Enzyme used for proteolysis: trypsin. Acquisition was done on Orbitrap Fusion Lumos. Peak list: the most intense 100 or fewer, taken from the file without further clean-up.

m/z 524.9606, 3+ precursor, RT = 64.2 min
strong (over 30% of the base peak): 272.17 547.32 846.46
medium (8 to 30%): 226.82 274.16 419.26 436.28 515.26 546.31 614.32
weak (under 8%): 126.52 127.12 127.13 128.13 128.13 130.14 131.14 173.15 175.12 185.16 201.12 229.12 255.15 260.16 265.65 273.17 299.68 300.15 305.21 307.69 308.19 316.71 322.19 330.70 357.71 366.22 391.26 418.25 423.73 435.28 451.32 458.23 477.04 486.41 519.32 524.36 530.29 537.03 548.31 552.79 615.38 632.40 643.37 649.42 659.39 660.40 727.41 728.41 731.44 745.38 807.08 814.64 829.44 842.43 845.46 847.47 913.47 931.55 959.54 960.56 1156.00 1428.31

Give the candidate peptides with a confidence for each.
(tmtpro)-NQIADLVGADPR - 99%

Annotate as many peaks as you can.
[(127.12, "reporter ion"), (127.13, "reporter ion"), (128.13, "reporter ion"), (128.13, "reporter ion"), (130.14, "reporter ion"), (131.14, "reporter ion"), (175.12, "y1"), (201.12, "int. DL-CO"), (229.12, "int. DL"), (255.15, "y2-NH3"), (272.17, "y2"), (273.17, "y2 iso1"), (300.15, "int. IAD"), (305.21, "tag ion"), (391.26, "a1"), (419.26, "b1"), (458.23, "y4"), (515.26, "y5"), (519.32, "a2"), (530.29, "b2-NH3"), (547.32, "b2"), (614.32, "y6"), (632.40, "a3"), (643.37, "b3-NH3"), (660.40, "b3"), (727.41, "y7"), (728.41, "y7 iso1"), (731.44, "b4"), (829.44, "b5-NH3"), (842.43, "y8"), (846.46, "b5"), (847.47, "b5 iso1"), (913.47, "y9"), (931.55, "a6"), (959.54, "b6"), (960.56, "b6 iso1")]

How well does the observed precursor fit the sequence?
Calculation gives m/z 524.9603, hence an error of +0.5 ppm.

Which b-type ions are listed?
b1, b2, b3, b4, b5 and b6.

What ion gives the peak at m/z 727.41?
m/z 727.41 is assigned as y7, that is, the last 7 residues (LVGADPR), charge 1+.

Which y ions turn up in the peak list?
y1, y2, y4, y5, y6, y7, y8 and y9.